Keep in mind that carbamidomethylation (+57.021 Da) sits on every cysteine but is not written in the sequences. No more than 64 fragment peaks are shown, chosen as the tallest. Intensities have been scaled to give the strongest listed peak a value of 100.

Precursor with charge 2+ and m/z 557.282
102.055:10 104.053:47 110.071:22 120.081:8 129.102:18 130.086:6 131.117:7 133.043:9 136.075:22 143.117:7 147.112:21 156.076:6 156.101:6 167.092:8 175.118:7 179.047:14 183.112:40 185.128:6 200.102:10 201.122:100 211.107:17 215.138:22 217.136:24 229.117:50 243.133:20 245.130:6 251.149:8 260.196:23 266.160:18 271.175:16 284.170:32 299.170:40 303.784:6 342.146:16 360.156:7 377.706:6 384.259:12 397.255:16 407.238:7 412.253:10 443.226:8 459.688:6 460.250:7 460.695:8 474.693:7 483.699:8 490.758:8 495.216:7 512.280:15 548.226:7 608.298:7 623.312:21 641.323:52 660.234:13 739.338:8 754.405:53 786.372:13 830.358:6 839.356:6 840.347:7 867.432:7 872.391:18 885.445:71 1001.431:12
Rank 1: EVMLEDLHK
Match probability: 99%
Other contenders: nothing close
PTMs: none; Chemical formula: C48H80N12O16S; Calculated mass: 1112.5536 Da; Matched intensity: 63%; Cleavages seen: 7 of 8; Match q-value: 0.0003; Observed mass: 1112.549 Da
Ions assigned:
102.055 10 a1
104.053 47 M immonium
110.071 22 H immonium
120.081 8 n/a
129.102 18 y1-H2O
130.086 6 y1-NH3
131.117 7 n/a
133.043 9 n/a
136.075 22 n/a
143.117 7 n/a
147.112 21 y1
156.076 6 n/a
156.101 6 n/a
167.092 8 n/a
175.118 7 n/a
179.047 14 n/a
183.112 40 n/a
185.128 6 n/a
200.102 10 n/a
201.122 100 a2
211.107 17 b2-H2O
215.138 22 LE-CO internal
217.136 24 ML-CO internal
229.117 50 b2
243.133 20 LE internal
245.130 6 ML internal
251.149 8 LH internal
260.196 23 n/a
266.160 18 y2-H2O
271.175 16 n/a
284.170 32 y2
299.170 40 n/a
303.784 6 n/a
342.146 16 b3-H2O
360.156 7 b3
377.706 6 y6++
384.259 12 n/a
397.255 16 y3
407.238 7 n/a
412.253 10 n/a
443.226 8 y7++
459.688 6 n/a
460.250 7 n/a
460.695 8 n/a
474.693 7 n/a
483.699 8 n/a
490.758 8 n/a
495.216 7 EDLH internal
512.280 15 y4
548.226 7 n/a
608.298 7 n/a
623.312 21 y5-H2O
641.323 52 y5
660.234 13 n/a
739.338 8 n/a
754.405 53 y6
786.372 13 n/a
830.358 6 n/a
839.356 6 n/a
840.347 7 n/a
867.432 7 y7-H2O
872.391 18 n/a
885.445 71 y7
1001.431 12 n/a

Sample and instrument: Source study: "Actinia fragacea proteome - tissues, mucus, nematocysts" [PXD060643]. The analysed material came from Actinia fragacea. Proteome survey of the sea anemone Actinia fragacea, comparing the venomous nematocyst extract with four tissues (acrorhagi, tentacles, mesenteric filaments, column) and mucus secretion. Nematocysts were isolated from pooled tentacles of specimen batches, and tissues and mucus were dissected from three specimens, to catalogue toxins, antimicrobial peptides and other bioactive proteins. Proteins were subjected to digestion with trypsin. Spectra from Q Exactive HF, fragmentation method HCD.